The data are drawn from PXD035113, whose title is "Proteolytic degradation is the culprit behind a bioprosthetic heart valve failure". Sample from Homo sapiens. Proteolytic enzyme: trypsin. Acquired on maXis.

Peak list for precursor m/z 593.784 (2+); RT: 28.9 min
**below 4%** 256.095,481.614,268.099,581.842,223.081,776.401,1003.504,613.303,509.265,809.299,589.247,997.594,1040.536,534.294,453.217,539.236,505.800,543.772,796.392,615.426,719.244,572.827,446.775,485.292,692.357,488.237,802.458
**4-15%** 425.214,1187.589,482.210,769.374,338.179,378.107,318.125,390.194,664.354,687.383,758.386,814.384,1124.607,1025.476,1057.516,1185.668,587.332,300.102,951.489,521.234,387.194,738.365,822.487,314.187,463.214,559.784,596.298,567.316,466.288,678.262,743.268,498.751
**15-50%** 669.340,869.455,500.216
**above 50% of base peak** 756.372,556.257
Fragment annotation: [(338.18, "y2"), (425.21, "y3"), (556.26, "y4"), (669.34, "y5"), (756.37, "y6"), (869.46, "y7"), (1057.52, "y9"), (738.37, "y6-H2O"), (300.10, "b3-H2O"), (500.22, "b5-H2O"), (613.30, "b6-H2O")]
Sequences that fit:
- EGMLSIMSYR: 99%
PTMs: none
Intensity explained: 53%
Backbone bonds with an ion: 7 of 9
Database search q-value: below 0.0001
Protein match: Complement C5 (C5, P01031)
Position in protein: 1051-1060
Protein's organism: Homo sapiens
Precursor neutral mass: 1185.553 Da